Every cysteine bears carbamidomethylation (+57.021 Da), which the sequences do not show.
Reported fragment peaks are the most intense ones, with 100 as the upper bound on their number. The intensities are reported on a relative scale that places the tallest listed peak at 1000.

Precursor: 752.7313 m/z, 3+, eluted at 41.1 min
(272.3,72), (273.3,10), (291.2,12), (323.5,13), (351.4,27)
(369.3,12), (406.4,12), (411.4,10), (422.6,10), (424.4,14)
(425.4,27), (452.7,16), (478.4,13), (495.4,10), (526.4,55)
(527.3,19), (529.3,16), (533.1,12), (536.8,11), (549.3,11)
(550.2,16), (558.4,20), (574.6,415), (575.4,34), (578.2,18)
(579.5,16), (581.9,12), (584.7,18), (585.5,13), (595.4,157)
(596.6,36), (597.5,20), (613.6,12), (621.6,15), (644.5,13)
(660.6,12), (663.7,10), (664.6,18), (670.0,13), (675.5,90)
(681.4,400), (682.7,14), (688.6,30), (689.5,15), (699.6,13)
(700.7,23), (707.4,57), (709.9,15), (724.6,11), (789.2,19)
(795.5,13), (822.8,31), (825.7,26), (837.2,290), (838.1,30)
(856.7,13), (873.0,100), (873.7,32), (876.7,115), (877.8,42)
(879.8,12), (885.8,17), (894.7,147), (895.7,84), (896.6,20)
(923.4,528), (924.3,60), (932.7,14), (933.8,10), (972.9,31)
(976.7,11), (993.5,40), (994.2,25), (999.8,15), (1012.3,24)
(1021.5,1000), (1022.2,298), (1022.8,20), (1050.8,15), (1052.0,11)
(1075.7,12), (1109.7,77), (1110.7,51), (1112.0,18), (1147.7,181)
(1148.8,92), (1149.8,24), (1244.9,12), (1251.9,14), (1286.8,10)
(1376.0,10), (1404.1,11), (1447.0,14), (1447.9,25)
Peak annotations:
- 272.3: y2
- 595.4: y5
- 1147.7: y10
- 574.6: y10++
- 688.6: y12++
- 837.2: y15++
- 923.4: y17++
- 1021.5: y19++
- 1109.7: b11
- 1012.3: y19-H2O++
- 675.5: y19-H2O+++ or y19-NH3+++
- 681.4: b7 or y19+++
- 596.6: y5 isotope
- 1110.7: b11 isotope
- 1148.8: y10 isotope
Peptide call: SKPVTAPAELDPPKTEPPEPR
Probability correct: 99%
Modified residues: none
Formula: C100H162N26O33
Calculated monoisotopic mass: 2255.1798 Da
Precursor error: -3.4 ppm
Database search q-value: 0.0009
From protein: Period circadian protein (per, P07663)
Location: 629-649
Organism: Drosophila melanogaster
Precursor neutral mass: 2255.172 Da

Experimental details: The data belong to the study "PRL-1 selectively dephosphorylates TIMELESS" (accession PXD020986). Organism of origin: Drosophila melanogaster. Recorded for this sample: strain: S2; material: cells, immunoprecipitated gel band. enzyme=trypsin. Setup: LTQ Orbitrap Elite, CID. Fragments were measured at unit resolution, so match them within 0.5 m/z.